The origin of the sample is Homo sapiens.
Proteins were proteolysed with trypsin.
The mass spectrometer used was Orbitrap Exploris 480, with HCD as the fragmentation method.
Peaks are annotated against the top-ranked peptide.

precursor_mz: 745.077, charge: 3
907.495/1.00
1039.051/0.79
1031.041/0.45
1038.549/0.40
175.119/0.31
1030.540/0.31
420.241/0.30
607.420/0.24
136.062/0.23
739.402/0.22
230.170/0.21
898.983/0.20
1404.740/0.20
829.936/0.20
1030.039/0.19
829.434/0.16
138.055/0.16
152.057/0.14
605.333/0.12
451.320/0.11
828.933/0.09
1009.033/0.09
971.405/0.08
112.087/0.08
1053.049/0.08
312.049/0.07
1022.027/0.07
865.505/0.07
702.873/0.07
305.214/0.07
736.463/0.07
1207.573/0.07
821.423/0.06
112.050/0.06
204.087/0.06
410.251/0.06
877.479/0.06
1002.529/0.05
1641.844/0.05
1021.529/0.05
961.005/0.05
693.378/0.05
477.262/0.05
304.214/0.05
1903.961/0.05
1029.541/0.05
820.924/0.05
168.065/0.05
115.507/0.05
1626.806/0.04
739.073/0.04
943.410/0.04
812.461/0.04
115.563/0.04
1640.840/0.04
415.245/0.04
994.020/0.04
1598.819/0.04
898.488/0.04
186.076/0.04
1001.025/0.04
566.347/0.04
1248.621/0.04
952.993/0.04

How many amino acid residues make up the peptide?
14 residues in total.

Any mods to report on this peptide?
Yes. To report: a TMTpro tag on the N-terminus and a TMTpro tag on K13.

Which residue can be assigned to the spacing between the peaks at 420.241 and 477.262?
Observed 57.021, residue mass 57.021, matched to glycine (G).

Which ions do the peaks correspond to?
{"175.119": "y1", "607.420": "y2", "304.214": "y2^2+", "736.463": "y3", "865.505": "y4", "1404.740": "y9", "702.873": "y9^2+", "907.495": "y13^2+", "605.333": "y13^3+", "420.241": "b1", "477.262": "b2", "415.245": "b5^2+", "1626.806": "b12", "898.488": "y13-H2O^2+", "898.983": "y13-NH3^2+", "812.461": "b5-NH3", "739.073": "p-H2O^3+", "739.402": "p-NH3^3+", "410.251": "int(GPVR)", "112.087": "R-NH3 immonium", "305.214": "whole tag"}

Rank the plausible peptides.
[TMTpro]-DGPVRPQNAEEEK[TMTpro]R
Probability: 99%